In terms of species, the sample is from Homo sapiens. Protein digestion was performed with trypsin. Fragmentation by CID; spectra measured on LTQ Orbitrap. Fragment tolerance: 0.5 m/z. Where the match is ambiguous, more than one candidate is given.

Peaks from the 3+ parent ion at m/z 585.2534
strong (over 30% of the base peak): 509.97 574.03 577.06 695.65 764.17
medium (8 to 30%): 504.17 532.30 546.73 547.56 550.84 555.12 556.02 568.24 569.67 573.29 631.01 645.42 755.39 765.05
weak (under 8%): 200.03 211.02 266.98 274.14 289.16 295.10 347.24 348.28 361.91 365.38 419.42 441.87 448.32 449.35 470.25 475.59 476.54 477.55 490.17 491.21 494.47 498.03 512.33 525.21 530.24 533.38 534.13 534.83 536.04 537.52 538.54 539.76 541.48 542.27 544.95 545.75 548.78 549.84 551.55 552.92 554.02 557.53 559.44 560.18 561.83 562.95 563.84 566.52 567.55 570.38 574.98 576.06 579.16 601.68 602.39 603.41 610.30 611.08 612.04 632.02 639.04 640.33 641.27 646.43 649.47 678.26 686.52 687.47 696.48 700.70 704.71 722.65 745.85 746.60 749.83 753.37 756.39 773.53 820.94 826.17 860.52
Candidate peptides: {"NIHESC[Carbamidomethyl]MSQIGWNR plus a sodium ion in place of a proton (+21.982 Da), site not determined": "90%"}
Protein match: Glucose-6-phosphate 1-dehydrogenase (G6PD, P11413); Location: 153-166
Ion assignments: 532.30 y4 | 645.42 y5 | 695.65 y11²⁺ | 764.17 y12²⁺ | 509.97 y12³⁺ | 547.56 y13³⁺ | 555.12 b9²⁺ | 640.33 b11²⁺ | 755.39 y6-H2O or y12-NH3²⁺ | 646.43 y5+i